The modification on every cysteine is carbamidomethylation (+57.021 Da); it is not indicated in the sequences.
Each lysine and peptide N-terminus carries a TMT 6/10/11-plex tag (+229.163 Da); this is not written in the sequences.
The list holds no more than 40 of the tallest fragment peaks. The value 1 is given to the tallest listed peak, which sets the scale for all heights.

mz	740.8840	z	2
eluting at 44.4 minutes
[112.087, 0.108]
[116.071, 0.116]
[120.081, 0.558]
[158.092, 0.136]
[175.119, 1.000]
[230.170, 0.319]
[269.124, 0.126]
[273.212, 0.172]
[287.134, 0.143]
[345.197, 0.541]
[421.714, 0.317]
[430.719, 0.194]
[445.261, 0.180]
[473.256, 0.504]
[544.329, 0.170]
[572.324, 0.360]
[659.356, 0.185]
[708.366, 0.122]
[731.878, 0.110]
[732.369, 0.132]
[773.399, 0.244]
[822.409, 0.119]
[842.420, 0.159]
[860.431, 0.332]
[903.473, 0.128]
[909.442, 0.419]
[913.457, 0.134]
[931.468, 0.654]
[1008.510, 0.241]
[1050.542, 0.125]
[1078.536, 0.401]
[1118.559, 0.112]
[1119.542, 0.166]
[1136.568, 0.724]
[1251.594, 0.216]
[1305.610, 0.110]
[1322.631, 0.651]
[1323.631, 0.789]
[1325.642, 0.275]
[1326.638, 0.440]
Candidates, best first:
  DQVSNSAFVER (99%)
Mods: only the fixed ones | Molecular formula: C60[13C]4H102N17[15N]O22 | Species: Drosophila melanogaster | Neutral mass: 1479.753 Da
Fragment matches: R-NH3 immonium 112.087; F immonium 120.081; y_1-NH3 158.092; y_1 175.119; cleaved tag 230.170; y_2-NH3 287.134; b_1 345.197; a_2 445.261; b_2 473.256; a_3 544.329; b_3 572.324; b_4 659.356; y_6 708.366; parent-H2O++ 731.878; parent-NH3++ 732.369; b_5 773.399; y_7 822.409; b_6-H2O 842.420; b_6 860.431; a_7 903.473; y_8 909.442; b_7-H2O 913.457; b_7 931.468; y_9 1008.510; a_8 1050.542; b_8 1078.536; y_10-H2O 1118.559; y_10-NH3 1119.542; y_10 1136.568

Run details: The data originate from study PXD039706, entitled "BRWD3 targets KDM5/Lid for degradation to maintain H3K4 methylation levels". The sample derives from Drosophila melanogaster. Sample details: material: embryos; time: 18-24 h after egg laying; extract: anti-HA immunoprecipitation; mixed conditions: BRWD3-HA IP and Oregon-R control IP, 3 replicates each. Digestion protease: trypsin. Precursors were fragmented using HCD; instrument: Orbitrap Fusion.